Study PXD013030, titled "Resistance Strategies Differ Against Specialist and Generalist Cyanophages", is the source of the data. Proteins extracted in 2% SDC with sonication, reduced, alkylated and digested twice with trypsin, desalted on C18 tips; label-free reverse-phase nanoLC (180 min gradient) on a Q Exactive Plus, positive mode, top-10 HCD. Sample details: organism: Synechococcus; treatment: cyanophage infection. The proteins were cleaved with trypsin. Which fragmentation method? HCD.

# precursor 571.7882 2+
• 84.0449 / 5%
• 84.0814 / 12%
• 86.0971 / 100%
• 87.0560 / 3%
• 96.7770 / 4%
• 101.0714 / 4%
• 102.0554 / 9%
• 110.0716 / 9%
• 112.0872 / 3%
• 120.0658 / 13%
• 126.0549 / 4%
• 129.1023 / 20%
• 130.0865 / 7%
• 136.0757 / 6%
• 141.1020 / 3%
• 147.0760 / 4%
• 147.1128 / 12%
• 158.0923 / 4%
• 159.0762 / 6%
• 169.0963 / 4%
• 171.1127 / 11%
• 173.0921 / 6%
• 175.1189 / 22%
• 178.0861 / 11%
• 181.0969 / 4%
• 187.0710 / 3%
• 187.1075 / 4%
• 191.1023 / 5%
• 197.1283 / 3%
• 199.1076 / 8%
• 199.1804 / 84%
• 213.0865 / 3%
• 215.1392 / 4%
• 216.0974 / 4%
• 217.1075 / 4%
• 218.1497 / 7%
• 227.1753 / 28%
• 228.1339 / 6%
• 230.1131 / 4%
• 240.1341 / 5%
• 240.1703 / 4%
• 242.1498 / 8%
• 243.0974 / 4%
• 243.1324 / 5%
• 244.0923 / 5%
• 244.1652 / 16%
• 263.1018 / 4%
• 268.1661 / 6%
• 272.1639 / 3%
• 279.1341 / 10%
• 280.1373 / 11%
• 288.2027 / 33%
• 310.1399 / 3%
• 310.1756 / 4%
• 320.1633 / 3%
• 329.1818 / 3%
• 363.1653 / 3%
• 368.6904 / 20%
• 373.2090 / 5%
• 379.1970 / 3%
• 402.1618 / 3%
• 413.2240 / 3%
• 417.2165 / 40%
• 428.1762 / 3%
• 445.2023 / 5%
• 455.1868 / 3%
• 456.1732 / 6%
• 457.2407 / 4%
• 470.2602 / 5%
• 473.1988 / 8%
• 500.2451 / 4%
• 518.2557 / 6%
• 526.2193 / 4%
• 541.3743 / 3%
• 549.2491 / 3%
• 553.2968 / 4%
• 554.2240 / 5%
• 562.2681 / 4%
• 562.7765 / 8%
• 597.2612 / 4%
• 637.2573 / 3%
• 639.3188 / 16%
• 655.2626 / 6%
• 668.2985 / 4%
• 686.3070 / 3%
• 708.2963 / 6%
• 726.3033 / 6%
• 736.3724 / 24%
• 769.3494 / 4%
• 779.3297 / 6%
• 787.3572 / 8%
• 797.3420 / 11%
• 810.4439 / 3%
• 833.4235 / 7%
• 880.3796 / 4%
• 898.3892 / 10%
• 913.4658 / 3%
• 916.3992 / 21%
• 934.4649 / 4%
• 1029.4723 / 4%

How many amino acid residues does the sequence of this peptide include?
A total of 11 residues.

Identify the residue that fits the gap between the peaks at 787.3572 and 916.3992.
Here the gap is 129.0420, a match for glutamate (E) with its residue mass of 129.0426.

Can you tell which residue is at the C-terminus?
That is threonine (T).

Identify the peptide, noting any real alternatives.
IIETADHTAAT [0.99]

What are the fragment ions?
86.0971 is imm L/I; 199.1804 is a2; 227.1753 is b2; 916.3992 is y9; 120.0658 is y1; 898.3892 is y9-H2O; 110.0716 is imm H; 102.0554 is y1-H2O; 562.7765 is precursor-H2O²⁺; 787.3572 is y8; 173.0921 is y2-H2O; 191.1023 is y2; 84.0449 is imm E-H2O; 668.2985 is y7-H2O; 500.2451 is y5; 597.2612 is y6-H2O; 769.3494 is y8-H2O; 934.4649 is b9-H2O; 686.3070 is y7

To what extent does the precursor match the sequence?
Expected m/z 571.7880; deviation +0.3 ppm.

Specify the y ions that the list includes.
y1, y2, y5, y7, y8 and y9.

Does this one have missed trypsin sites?
Zero missed sites.

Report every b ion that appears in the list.
b2.